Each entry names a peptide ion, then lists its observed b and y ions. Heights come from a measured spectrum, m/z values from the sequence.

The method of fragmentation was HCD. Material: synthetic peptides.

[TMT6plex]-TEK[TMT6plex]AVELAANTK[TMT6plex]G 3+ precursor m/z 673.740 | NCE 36
331.218 53 b1
409.263 120 b3 2+
433.297 173 y2
444.781 320 b4 2+
460.260 93 b2
494.316 400 b5 2+
534.345 186 y3
558.837 999 b6 2+
615.379 559 b7 2+
648.388 306 y4
650.897 573 b8 2+
686.416 226 b9 2+
719.425 320 y5
743.438 107 b10 2+
780.480 53 y11 2+
790.462 253 y6
793.961 40 b11 2+
817.518 13 b3
845.001 27 y12 2+
888.555 27 b4
903.546 120 y7
987.624 13 b5
1032.589 107 y8
1116.667 40 b6
1131.657 27 y9
1202.694 27 y10
1229.751 27 b7
1300.788 27 b8
1371.825 13 b9

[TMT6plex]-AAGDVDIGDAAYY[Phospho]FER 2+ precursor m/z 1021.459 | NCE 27
175.119 579 y1
301.207 330 b1
304.162 70 y2
372.244 250 b2
429.266 70 b3
451.230 90 y3
544.293 879 b4
643.361 250 b5
694.260 110 y4
758.388 959 b6
857.323 80 y5
871.472 280 b7
928.494 80 b8
999.397 959 y7
1043.521 999 b9
1171.446 230 y9
1185.595 80 b11
1284.530 659 y10
1399.557 150 y11
1498.625 370 y12
1741.711 100 y15

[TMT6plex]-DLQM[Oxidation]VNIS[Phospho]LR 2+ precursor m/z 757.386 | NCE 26
175.119 899 y1
288.203 999 y2
345.197 799 b1
455.201 70 y3
458.281 320 b2
586.340 390 b3
682.328 50 y5
733.375 200 b4
832.444 160 b5
946.487 210 b6
1059.571 80 b7

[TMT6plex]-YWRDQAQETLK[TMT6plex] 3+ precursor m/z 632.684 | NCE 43
368.211 110 b3 2+
376.276 999 y1
393.234 500 b1
425.724 460 b4 2+
489.360 440 y2
489.753 100 b5 2+
525.272 70 b6 2+
579.313 290 b2
589.301 210 b7 2+
590.407 420 y3
653.823 260 b8 2+
704.346 120 b9 2+
719.450 250 y4
735.414 50 b3
752.409 60 y10 2+
847.509 90 y5
850.441 240 b4
918.546 70 y6
978.500 20 b5
1046.604 30 y7
1049.537 40 b6
1161.631 40 y8
1177.595 30 b7
1306.638 20 b8

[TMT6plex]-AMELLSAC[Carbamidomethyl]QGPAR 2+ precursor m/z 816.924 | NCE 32
175.119 430 y1
246.156 20 y2
301.207 839 b1
343.209 110 y3
400.230 230 y4
432.248 430 b2
528.289 120 y5
561.290 999 b3
674.374 759 b4
688.320 180 y6
759.357 230 y7
787.459 709 b5
846.389 749 y8
874.491 370 b6
945.528 240 b7
959.473 589 y9
1072.557 579 y10
1105.558 200 b8
1201.599 430 y11
1233.617 190 b9
1290.638 210 b10
1332.640 589 y12